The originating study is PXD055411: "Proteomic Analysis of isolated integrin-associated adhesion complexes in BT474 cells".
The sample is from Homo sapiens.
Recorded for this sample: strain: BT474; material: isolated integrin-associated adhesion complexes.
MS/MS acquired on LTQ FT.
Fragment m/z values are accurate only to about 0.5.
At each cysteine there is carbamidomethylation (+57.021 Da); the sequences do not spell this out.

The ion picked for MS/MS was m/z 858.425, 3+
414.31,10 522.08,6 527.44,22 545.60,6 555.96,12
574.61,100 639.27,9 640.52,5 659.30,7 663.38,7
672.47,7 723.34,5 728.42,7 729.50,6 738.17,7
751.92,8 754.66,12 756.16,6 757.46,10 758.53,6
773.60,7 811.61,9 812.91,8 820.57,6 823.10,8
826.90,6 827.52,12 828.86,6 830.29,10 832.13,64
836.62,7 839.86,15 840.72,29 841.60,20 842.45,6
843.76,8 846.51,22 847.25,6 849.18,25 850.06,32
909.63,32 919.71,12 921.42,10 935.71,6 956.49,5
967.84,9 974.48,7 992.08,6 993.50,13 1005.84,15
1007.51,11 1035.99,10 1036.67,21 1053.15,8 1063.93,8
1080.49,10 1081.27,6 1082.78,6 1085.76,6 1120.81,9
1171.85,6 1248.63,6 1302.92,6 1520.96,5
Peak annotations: none made
Putative peptide: unassigned
Observed mass: 2572.253 Da